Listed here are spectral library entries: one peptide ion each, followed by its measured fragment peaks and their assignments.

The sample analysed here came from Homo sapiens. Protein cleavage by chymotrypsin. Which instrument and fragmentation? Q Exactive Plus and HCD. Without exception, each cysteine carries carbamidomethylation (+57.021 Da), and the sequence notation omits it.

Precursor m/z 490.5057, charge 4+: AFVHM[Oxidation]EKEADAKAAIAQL
101.071:348 = Imm-Q
110.072:212 = Imm-H
115.087:127 = internal-AA-CO
120.081:485 = Imm-F
129.102:438
132.102:1000 = y1
136.075:147
143.081:97 = internal-AA
155.118:108
157.134:261 = internal-AI-CO
185.128:119 = internal-AI
191.118:591 = a2
197.128:575
219.113:496 = b2
242.150:119 = y2-H2O
243.134:567 = y2-NH3
302.150:141
452.546:338
455.239:117 = b4
484.238:130
484.575:135
494.730:139 = b8 2+
496.583:129
505.916:151 = b14 3+
520.260:165
527.765:126
528.601:96
530.252:148 = b9 2+
534.276:535
557.956:293
587.758:134 = b10 2+
623.282:101 = b11 2+
631.795:165
642.321:96
687.330:172 = b12 2+
722.847:288 = b13 2+
726.365:141
731.317:94 = b6
758.366:231 = b14 2+
793.886:146
Confidence: 99%